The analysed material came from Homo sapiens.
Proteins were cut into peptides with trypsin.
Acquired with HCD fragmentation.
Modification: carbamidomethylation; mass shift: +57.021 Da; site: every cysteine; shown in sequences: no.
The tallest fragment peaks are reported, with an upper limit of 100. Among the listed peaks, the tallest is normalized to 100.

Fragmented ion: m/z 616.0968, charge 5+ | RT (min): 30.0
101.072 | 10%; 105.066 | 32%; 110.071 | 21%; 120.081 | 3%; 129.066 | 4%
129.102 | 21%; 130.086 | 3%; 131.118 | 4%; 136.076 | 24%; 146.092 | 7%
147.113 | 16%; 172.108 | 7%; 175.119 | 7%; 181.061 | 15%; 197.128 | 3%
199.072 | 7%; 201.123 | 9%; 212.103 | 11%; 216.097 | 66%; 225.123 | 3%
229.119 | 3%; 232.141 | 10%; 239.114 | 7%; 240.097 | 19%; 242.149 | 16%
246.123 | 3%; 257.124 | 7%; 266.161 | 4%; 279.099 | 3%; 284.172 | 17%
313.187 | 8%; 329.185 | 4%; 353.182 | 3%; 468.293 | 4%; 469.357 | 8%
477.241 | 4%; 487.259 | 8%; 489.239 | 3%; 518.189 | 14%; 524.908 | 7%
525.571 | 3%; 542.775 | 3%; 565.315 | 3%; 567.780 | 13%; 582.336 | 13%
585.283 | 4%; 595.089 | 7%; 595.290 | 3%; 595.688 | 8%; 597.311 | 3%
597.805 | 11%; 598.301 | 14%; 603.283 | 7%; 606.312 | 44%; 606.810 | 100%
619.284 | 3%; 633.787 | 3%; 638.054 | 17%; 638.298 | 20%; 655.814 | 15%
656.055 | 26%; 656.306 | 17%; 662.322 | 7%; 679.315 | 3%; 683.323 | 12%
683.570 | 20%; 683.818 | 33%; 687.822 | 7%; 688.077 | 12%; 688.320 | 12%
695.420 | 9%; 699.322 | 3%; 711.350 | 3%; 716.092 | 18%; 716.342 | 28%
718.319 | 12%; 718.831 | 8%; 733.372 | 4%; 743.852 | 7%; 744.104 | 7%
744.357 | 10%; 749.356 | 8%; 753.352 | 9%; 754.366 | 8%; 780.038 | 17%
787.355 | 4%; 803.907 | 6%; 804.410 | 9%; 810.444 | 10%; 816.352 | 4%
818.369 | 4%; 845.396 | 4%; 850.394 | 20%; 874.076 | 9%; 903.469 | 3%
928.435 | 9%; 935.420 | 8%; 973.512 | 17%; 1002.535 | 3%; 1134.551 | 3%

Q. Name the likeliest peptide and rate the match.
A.
* SQIQAPNPKQEPWHGEN[+0.9840]AKGESGQSTNR: 90%

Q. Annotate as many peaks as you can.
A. 175.119 y1 | 477.241 y4 | 662.322 y6 | 749.356 y7 | 935.420 y9 | 1134.551 y11 | 567.780 y11^2+ | 718.319 y14^2+ | 524.908 y15^3+ | 928.435 y17^2+ | 619.284 y17^3+ | 780.038 y21^3+ | 850.394 y23^3+ | 874.076 y24^3+ | 216.097 b2 | 329.185 b3 | 199.072 b2-NH3 | 744.357 b13-NH3^2+ | 313.187 internal IQA | 101.072 Imm-Q | 110.071 Imm-H

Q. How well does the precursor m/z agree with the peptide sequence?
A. theoretical_mz=616.0952; error=+2.7 ppm.

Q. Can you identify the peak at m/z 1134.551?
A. Ion: y11. m/z: 1134.551. Corresponds to the last 11 residues (AKGESGQSTNR), charge 1+.

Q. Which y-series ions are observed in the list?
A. y1, y4, y6, y7, y9, y11, y14, y15, y17, y21, y23 and y24.

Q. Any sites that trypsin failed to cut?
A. Yes: after K9 and K19 (2 in all).